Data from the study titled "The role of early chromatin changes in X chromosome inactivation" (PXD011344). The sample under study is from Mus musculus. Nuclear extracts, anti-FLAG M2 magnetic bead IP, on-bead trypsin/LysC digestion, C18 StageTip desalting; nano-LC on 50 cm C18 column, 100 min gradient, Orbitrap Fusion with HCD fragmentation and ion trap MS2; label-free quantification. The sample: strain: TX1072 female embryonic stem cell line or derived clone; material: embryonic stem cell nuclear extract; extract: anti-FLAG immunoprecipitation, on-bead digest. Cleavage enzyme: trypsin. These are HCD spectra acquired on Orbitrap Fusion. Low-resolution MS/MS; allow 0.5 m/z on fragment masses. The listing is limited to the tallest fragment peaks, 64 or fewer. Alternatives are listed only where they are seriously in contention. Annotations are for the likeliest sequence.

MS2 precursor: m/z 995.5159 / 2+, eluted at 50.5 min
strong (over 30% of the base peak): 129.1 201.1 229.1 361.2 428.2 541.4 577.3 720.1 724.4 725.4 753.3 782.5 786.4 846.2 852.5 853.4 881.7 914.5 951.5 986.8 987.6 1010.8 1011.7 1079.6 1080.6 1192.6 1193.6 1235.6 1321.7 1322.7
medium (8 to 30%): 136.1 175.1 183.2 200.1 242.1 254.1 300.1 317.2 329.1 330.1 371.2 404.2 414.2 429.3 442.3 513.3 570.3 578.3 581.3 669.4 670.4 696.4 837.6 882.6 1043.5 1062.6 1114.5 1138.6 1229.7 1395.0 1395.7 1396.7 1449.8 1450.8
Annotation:
y_1 +R: 175.1
y_3 +GE: 361.2
y_5 +SE: 577.3
y_6 +F: 724.4
y_7 +K: 852.5
y_8 +V: 951.5
y_9 +Q: 1079.6
y_10 +L: 1192.6
y_11 +E: 1321.7
y_12 +Q: 1449.8
y_14++ +QL: 846.2
y_15++ +A: 881.7
b_2 +VE: 229.1
b_3 +A: 300.1
b_4 +Q: 428.2
b_5 +L: 541.4
b_6 +Q: 669.4
b_10: 1138.6
y_9-NH3: 1062.6
b_12-H2O: 1395.7
a_2: 201.1
a_5: 513.3
precursor-H2O++: 986.8
b_4 13C: 429.3
y_5 13C: 578.3
y_7 13C: 853.4
y_9 13C: 1080.6
y_10 13C: 1193.6
b_12-H2O 13C: 1396.7
y_12 13C: 1450.8
Proposed peptides:
- VEAQLQELQVKFSEGER, probability 0.99
Modified residues: none; Calculated monoisotopic mass: 1989.0167 Da; Precursor error: +0.3 ppm; Explained intensity: 58%; Cleavages seen: 13 of 16; Protein: Myosin-9 (Myh9, Q8VDD5); Taxon: Mus musculus; Neutral mass: 1989.017 Da; Residues the ladder does not order: V1-E2, S13-E14, G15-E16